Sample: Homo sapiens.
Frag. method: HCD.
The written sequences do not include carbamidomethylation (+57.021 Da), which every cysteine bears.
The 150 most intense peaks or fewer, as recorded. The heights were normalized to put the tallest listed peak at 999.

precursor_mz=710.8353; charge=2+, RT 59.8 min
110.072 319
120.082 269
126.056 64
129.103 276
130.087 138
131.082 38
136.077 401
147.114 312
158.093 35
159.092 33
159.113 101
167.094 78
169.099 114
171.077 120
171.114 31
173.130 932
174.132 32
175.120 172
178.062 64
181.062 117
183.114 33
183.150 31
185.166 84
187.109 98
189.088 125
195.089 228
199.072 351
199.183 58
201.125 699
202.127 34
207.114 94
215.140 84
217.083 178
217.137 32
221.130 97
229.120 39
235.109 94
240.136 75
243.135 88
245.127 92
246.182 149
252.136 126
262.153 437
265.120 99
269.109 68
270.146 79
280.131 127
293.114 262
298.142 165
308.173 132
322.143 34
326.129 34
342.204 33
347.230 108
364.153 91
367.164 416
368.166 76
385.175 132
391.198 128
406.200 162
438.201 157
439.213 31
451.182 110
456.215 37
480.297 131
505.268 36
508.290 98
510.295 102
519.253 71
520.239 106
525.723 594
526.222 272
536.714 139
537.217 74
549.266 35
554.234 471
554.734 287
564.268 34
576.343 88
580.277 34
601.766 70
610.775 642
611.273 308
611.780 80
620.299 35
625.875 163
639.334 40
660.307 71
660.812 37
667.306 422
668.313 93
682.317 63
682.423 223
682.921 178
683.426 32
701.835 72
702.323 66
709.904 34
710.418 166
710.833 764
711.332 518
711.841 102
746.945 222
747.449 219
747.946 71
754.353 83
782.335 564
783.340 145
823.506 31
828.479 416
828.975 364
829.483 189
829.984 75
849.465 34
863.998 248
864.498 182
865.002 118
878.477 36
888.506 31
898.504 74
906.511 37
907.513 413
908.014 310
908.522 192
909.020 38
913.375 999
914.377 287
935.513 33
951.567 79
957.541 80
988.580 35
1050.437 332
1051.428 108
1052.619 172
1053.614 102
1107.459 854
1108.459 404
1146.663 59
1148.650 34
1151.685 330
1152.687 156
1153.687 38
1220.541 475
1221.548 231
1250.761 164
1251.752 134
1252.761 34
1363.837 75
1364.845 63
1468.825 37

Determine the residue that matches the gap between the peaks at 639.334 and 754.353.
They sit 115.019 apart, and that matches aspartate (D) (residue mass 115.027).

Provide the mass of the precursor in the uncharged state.
1419.656 Da, calculated as (m/z − 1.00728) × 2.

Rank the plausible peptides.
1) TVIGHMDFEESR | 0.99

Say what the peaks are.
y1: 175.120
y2: 262.153
y3: 391.198
y4: 520.239
y5: 667.306
y6: 782.335
y7: 913.375
y8: 1050.437
y8^2+: 525.723
y9: 1107.459
y9^2+: 554.234
y10: 1220.541
y10^2+: 610.775
y11^2+: 660.307
b2: 201.125
b5: 508.290
b6: 639.334
b7: 754.353
y1-17: 158.093
y2-17: 245.127
y10-18^2+: 601.766
b2-18: 183.114
a2: 173.130
a5: 480.297
precursor-18^2+: 701.835
precursor-17^2+: 702.323
precursor^2+: 710.833
int. GH-28: 167.094
int. IG: 171.114
int. ES-28: 189.088
int. GH: 195.089
int. ES-18: 199.072
int. ES: 217.083
int. HM: 269.109
int. IGH: 308.173
int. GHM: 326.129
int. IGHM: 439.213
imm(H): 110.072
imm(F): 120.082
a2 isotope: 174.132
b2 isotope: 202.127
y8^2+ isotope: 526.222
y9^2+ isotope: 554.734
y10^2+ isotope: 611.273
y10^2+ 2nd isotope: 611.780
y11^2+ isotope: 660.812
y5 isotope: 668.313
precursor^2+ isotope: 711.332
y6 isotope: 783.340
y7 isotope: 914.377
y9 isotope: 1108.459
y10 isotope: 1221.548

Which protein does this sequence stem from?
Protocadherin alpha-7 (PCDHA7, Q9UN72), residues 303 to 314; number of other genes with the same peptide: 1.

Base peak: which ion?
For m/z 913.375, the assignment is y7: the last 7 residues (MDFEESR), charge 1+.

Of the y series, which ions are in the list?
y1, y2, y3, y4, y5, y6, y7, y8, y9, y10 and y11.